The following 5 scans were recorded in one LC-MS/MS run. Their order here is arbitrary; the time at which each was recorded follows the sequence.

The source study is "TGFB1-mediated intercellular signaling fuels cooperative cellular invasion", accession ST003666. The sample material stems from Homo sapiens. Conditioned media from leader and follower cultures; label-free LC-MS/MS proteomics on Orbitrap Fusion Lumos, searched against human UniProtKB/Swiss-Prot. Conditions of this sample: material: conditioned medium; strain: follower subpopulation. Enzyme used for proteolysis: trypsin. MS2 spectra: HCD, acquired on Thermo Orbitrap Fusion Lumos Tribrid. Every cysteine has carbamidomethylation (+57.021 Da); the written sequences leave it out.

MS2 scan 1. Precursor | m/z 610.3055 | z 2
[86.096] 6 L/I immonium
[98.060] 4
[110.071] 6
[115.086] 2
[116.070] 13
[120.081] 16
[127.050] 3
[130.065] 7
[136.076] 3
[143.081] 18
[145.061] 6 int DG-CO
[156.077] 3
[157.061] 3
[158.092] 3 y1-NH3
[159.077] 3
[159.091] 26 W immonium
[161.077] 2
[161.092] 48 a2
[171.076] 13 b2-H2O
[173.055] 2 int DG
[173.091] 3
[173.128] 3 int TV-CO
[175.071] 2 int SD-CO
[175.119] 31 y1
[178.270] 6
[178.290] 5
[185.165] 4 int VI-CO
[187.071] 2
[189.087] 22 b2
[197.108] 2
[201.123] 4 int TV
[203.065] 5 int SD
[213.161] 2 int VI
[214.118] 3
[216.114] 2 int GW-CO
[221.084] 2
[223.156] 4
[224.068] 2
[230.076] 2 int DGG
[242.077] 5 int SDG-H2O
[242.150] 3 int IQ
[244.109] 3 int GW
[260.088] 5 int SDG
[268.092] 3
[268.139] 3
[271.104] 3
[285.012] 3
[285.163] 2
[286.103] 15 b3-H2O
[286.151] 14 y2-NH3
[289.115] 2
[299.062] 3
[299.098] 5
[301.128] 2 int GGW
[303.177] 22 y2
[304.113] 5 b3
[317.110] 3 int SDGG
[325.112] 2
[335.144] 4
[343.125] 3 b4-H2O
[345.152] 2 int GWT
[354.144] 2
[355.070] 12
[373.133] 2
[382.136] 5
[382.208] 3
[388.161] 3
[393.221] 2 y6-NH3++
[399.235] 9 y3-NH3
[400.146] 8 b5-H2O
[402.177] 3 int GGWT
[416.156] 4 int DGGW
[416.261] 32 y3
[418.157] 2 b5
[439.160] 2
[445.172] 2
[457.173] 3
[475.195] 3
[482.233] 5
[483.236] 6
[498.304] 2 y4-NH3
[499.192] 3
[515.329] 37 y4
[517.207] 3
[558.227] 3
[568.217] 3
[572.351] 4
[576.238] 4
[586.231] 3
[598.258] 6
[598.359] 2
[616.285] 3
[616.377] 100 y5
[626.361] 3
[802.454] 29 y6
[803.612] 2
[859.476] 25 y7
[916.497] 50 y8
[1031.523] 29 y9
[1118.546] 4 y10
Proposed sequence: TSDGGWTVIQR - very high, 99%
Eluted at 19.8 min

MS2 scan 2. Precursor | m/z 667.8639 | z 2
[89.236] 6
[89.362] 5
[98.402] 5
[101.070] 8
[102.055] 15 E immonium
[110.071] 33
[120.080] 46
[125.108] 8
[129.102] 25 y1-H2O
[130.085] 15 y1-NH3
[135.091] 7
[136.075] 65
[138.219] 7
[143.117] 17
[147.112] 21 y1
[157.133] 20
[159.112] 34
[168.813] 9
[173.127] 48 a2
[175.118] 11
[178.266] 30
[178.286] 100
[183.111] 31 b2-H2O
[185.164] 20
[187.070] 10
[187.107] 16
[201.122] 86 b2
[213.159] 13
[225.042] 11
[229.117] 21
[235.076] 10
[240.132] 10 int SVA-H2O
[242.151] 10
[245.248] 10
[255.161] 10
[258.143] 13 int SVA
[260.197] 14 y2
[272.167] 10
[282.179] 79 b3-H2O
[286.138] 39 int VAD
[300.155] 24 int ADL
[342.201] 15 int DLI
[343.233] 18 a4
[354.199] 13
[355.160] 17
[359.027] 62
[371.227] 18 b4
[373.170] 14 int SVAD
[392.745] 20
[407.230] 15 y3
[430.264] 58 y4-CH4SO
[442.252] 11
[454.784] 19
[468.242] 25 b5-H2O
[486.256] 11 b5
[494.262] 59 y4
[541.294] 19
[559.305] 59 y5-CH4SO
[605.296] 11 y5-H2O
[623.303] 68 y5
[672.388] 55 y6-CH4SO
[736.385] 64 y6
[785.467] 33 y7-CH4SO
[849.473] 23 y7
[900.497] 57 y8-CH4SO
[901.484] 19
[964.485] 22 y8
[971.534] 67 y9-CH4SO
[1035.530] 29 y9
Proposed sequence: LSVADLIESM[Oxidation]LK - very high, 99%
Eluted at 54.1 min

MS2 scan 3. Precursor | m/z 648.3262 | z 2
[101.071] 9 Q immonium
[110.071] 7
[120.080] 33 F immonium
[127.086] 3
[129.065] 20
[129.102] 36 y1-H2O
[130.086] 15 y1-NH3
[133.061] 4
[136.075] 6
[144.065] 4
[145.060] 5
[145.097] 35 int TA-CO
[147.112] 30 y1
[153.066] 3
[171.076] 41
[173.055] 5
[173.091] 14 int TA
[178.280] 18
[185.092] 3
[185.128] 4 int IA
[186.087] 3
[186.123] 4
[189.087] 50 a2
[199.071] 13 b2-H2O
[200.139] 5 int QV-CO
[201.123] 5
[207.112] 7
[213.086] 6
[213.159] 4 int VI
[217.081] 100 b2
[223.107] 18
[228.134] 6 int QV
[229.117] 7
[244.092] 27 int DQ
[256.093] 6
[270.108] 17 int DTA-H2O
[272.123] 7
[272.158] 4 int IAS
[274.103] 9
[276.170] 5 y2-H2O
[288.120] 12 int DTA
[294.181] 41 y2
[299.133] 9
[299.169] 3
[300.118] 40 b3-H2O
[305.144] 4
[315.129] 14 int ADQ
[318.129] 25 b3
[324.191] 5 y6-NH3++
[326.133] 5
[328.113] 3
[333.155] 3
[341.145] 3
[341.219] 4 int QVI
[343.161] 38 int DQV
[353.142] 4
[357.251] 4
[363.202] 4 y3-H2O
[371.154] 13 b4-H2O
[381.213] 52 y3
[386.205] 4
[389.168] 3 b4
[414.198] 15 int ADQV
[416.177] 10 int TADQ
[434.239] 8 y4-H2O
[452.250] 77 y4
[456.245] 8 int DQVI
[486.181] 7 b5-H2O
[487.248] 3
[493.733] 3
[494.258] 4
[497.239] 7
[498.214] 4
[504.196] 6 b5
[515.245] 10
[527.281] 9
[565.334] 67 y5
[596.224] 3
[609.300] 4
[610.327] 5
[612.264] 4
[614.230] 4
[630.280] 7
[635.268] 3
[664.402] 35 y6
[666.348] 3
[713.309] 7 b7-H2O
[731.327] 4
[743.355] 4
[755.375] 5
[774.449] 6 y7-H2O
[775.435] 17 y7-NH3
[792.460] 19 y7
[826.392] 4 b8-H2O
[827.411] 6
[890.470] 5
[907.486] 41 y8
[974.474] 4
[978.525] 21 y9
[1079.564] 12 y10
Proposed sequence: TDTADQVIASFK - very high, 99%
Eluted at 30.4 min

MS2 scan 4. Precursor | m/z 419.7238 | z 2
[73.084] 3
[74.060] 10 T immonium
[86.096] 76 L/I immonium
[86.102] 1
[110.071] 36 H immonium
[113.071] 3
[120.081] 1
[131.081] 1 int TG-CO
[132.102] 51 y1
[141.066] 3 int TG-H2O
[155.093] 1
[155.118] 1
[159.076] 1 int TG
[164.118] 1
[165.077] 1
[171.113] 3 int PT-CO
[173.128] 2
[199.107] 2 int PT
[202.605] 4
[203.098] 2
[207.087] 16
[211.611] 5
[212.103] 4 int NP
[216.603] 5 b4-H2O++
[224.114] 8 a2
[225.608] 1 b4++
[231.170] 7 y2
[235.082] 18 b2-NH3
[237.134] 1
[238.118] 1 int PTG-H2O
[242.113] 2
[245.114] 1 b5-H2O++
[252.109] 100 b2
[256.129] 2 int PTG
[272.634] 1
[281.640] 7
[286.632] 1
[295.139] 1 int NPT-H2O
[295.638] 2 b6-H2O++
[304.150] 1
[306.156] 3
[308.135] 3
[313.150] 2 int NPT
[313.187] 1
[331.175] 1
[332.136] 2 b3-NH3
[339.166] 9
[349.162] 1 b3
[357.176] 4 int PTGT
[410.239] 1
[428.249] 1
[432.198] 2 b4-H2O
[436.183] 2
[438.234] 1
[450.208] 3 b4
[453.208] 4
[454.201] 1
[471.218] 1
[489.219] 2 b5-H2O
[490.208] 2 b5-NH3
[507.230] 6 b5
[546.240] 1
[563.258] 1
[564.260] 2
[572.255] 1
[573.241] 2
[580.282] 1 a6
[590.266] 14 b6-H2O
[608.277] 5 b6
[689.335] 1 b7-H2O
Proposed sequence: HNPTGTVL - very high, 98%
Eluted at 8.1 min

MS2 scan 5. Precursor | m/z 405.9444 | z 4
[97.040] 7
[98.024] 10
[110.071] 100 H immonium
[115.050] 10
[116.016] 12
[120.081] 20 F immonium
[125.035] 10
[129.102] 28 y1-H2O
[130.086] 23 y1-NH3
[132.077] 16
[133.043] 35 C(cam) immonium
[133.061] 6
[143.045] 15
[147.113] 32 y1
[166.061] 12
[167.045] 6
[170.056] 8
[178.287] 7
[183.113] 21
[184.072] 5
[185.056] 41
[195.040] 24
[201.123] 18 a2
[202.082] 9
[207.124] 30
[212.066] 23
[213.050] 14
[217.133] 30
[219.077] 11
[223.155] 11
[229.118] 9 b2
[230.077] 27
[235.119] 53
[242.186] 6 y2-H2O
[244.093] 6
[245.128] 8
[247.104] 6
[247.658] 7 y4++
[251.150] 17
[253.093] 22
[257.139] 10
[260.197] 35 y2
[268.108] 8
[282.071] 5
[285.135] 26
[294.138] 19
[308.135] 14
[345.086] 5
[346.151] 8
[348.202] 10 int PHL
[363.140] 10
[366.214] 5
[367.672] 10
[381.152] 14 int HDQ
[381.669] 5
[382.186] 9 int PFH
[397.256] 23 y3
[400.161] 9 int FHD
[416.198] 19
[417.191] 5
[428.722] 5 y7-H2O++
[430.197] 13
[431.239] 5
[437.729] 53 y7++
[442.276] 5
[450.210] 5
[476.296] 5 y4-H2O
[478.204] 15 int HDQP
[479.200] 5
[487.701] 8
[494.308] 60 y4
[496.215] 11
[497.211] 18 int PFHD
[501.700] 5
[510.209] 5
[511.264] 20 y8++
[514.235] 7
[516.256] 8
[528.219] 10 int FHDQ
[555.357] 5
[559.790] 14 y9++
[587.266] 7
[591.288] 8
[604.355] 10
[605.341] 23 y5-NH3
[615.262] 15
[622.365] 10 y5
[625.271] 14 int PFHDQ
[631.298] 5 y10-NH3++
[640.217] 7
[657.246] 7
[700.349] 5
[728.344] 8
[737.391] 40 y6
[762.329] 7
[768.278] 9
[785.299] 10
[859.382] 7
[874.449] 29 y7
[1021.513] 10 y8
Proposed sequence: LDNCPFHDQPHLK - very high, 99%
Eluted at 13.3 min